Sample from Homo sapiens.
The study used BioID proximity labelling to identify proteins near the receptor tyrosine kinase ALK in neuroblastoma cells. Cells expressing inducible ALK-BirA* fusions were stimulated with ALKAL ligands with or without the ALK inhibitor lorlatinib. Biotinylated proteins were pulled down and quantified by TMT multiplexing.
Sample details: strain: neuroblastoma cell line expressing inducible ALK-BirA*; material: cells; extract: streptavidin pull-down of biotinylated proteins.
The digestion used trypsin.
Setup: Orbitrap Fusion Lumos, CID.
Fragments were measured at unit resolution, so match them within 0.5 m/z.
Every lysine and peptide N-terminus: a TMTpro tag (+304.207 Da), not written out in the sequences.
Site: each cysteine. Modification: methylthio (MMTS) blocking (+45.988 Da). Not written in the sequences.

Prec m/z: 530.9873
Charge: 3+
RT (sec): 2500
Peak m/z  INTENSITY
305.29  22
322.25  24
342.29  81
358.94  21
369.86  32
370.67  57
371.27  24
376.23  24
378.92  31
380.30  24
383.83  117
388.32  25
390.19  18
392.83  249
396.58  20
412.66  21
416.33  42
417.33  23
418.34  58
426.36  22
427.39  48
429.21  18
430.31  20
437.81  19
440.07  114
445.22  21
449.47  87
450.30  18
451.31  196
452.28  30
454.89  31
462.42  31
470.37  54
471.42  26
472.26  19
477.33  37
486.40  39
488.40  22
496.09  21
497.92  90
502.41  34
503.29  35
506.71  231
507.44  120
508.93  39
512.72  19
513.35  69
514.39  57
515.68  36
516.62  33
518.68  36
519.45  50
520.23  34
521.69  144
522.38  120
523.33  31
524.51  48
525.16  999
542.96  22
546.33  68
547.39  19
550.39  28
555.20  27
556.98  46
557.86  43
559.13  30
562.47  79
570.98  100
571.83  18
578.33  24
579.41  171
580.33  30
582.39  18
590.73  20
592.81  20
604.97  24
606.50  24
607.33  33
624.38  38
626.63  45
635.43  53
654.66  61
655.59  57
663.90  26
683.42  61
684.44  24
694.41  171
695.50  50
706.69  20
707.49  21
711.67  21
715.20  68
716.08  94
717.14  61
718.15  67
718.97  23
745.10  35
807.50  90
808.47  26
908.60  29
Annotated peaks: 525.16 precursor-H2O^3, 392.83 b4^2, 506.71 b6^2, 451.31 y1, 579.41 y2, 694.41 y3, 383.83 b4-H2O^2, 570.98 b7^2, 497.92 b6-H2O^2, 807.50 y4, 449.47 b5^2, 342.29 b3^2, 546.33 b2, 683.42 b3, 418.34 b1, 695.50 y3 13C, 452.28 y1 13C, 580.33 y2 13C, 908.60 y5, 808.47 y4 13C, 684.44 b3 13C, 547.39 b2 13C
Best hit: LQHTLDQK - 0.99
Mods: only the fixed ones
Precursor mass error: +0.9 ppm
Backbone bonds with an ion: 7 of 7
Measured neutral mass: 1589.940 Da